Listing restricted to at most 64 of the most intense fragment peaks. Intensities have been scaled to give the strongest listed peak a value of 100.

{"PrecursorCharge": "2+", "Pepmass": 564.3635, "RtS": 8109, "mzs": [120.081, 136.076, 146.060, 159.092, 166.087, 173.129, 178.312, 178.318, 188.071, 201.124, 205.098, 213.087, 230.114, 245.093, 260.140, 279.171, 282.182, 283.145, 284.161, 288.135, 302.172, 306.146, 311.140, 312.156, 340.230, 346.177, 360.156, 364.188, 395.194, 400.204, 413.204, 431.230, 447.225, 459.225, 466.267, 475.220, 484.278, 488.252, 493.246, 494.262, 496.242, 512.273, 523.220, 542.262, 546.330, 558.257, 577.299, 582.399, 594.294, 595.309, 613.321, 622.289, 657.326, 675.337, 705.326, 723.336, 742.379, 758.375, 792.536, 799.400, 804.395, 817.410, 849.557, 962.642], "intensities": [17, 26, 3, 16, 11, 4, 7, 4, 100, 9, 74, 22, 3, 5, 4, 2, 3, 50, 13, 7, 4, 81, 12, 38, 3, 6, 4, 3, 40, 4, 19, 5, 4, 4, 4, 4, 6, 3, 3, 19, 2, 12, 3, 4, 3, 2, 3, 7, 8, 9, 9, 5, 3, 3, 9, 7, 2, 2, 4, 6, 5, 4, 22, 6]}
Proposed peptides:
#1 KLQVLPIGLF - likely
Precursor neutral mass: 1126.712 Da
Marked peaks:
849.56 → b8
120.08 → F immonium
166.09 → y1
582.40 → b5
962.64 → b9
792.54 → b7
546.33 → y5
340.23 → b6(2+)
279.17 → y2

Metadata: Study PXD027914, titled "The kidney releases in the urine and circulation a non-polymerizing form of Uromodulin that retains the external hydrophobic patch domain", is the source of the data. Sample from Homo sapiens. Experimental condition: method: Orbitrap Fusion Lumos, chymotrypsin digest, EThcD. Proteolysis was carried out with chymotrypsin. The method of fragmentation was HCD.